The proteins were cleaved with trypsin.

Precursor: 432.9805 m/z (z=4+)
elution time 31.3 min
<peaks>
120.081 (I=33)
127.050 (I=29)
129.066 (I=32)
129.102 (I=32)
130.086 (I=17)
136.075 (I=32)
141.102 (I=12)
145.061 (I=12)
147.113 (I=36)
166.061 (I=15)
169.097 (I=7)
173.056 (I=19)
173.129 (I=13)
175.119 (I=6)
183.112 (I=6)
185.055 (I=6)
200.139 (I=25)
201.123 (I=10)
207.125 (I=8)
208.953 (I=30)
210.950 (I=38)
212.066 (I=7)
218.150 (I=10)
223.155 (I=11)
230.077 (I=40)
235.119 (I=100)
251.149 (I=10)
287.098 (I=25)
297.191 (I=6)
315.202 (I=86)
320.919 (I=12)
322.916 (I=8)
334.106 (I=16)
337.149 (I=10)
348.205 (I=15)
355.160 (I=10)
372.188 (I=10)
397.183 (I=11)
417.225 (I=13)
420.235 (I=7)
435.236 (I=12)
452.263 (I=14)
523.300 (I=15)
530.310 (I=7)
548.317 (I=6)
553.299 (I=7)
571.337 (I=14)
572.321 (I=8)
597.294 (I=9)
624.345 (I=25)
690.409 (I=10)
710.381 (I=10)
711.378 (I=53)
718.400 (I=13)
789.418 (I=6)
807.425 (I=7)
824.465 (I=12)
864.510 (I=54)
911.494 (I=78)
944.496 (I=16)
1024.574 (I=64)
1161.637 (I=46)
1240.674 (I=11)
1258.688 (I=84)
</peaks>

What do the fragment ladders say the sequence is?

Taking the precursor at m/z 432.9805 with its charge of 4+, we get a neutral mass of 1727.893 Da.

y series read C-terminus first; origin at water plus a proton (19.018):
y1 147.113: +128.095 = K
y2 218.150: +71.037 = A
y3 315.202: +97.052 = P
y4 452.263: +137.061 = H
y5 523.300: +71.037 = A
y6 624.345: +101.045 = T
y7 711.378: +87.033 = S
y8 824.465: +113.087 = L/I
y9 911.494: +87.029 = S
y10 1024.574: +113.080 = L/I
y11 1161.637: +137.063 = H
y12 1258.688: +97.051 = P
Subtract the last y ion from the whole peptide (MH+): 470.21 = an unresolved gap

Reading, N- to C-terminus: (470.21 Da)PHLSLSTAHPAK (unresolved stretches are given as masses). L = Leu or Ile.

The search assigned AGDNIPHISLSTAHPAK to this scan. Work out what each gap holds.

The gap of 470.21 is AGDNI, calculated 470.213.
Total: 1727.895 Da calculated, 1727.893 Da from the precursor.

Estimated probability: 0.99
Peak annotations: {"b2+": 129.066, "y1-H2O+": 129.102, "y1-NH3+": 130.086, "PA-CO internal": 141.102, "GD-CO internal": 145.061, "y1+": 147.113, "PA internal": 169.097, "GD internal": 173.056, "y2-H2O+": 200.139, "y2-NH3+": 201.123, "PH-CO internal": 207.125, "y2+": 218.150, "HI-CO internal": 223.155, "DN internal": 230.077, "PH internal": 235.119, "HI internal": 251.149, "GDN internal": 287.098, "y3-H2O+": 297.191, "y3+": 315.202, "IPH internal": 348.205, "STAH internal": 397.183, "y12+++": 420.235, "y4-NH3+": 435.236, "y4+": 452.263, "y5+": 523.300, "PHISL internal": 548.317, "y16+++": 553.299, "y11-H2O++": 572.321, "y6+": 624.345, "y7+": 711.378, "y8+": 824.465, "y9+": 911.494, "y10+": 1024.574, "y11+": 1161.637, "y12-H2O+": 1240.674, "y12+": 1258.688}